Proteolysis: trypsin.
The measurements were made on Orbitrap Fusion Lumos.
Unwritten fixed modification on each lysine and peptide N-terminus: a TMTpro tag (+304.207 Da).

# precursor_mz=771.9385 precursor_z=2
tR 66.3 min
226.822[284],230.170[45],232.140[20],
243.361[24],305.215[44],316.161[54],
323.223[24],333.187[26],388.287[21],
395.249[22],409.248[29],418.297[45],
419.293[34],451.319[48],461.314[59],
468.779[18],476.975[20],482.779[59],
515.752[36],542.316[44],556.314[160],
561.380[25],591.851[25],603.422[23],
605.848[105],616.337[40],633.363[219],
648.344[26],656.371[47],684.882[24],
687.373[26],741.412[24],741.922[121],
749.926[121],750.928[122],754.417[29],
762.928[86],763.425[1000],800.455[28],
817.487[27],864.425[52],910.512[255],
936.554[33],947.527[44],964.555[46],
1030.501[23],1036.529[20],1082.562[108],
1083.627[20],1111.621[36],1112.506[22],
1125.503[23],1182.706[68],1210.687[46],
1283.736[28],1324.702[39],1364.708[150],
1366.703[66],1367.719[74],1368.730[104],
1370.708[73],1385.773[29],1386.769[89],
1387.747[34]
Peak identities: 232.140 y2; 333.187 y3; 910.512 y8; 1082.562 y10; 461.314 b1; 633.363 b3; 817.487 b5; 409.248 b5^2; 964.555 b6; 482.779 b6^2; 1111.621 b7; 556.314 b7^2; 1210.687 b8; 605.848 b8^2; 656.371 b9^2; 684.882 b10^2; 316.161 y3-NH3; 616.337 b3-NH3; 687.373 b4-NH3; 800.455 b5-NH3; 947.527 b6-NH3; 936.554 a6; 1083.627 a7; 762.928 parent-H2O^2; 763.425 parent-NH3^2; 305.215 whole tag
Proposed sequence: RGDAIFFVTGR (99%)
Mods: only the fixed ones; Backbone bonds with an ion: 8 of 10; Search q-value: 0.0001; Residues whose order the peaks leave open: G2-D3, A4-I5